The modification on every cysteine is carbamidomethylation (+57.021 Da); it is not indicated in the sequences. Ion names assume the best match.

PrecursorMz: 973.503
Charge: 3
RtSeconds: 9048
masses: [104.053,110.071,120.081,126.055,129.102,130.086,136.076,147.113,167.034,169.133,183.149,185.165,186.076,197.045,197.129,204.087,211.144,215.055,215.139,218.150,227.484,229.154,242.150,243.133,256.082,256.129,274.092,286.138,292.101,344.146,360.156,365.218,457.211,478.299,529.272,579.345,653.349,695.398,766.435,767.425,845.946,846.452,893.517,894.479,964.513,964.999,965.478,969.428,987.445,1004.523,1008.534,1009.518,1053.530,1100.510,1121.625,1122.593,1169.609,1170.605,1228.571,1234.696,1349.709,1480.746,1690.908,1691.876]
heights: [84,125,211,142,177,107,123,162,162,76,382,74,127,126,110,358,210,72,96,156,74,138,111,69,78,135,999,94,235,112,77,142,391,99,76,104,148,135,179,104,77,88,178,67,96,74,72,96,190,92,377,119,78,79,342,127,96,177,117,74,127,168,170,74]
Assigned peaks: {"y(1)+": 147.113, "y(2)+": 218.150, "y(3)+": 365.218, "y(4)+": 478.299, "y(5)+": 579.345, "y(8)+": 893.517, "y(9)+": 1008.534, "y(10)+": 1121.625, "y(11)+": 1234.696, "y(12)+": 1349.709, "y(13)+": 1480.746, "y(15)+": 1690.908, "y(15)++": 845.946, "b(10)+": 987.445, "b(11)+": 1100.510, "b(12)+": 1228.571, "y(1)-H2O+": 129.102, "y(1)-NH3+": 130.086, "b(3)-H2O+": 256.129, "b(10)-H2O+": 969.428, "internal IMD": 360.156, "internal PIMD": 457.211, "M immonium": 104.053, "F immonium": 120.081, "y(15)++ M+1": 846.452}
Peptide call: SSVAQDADNVLQPIMDLLDSNLTLFAK
Conf.: 90%
Could also be: none
Modifications: none | Chemical formula: C127H208N32O44S | Intensity explained: 40% | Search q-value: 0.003 | Protein: Protein unc-13 homolog A (UNC13A, Q9UPW8) | Organism: Homo sapiens | Specificity: one end was not made by the enzyme | Order taken from the database: S1-V10, P13-I14, S20-L22

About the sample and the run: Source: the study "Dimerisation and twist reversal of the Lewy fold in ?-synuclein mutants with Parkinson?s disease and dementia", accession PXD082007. The analysed material came from Homo sapiens. Experimental condition: material: brain; extract: sarkosyl-insoluble fraction; method: label-free LC-MS/MS, Q Exactive Plus. Peptides were produced with trypsin as the protease. Frag. method: HCD.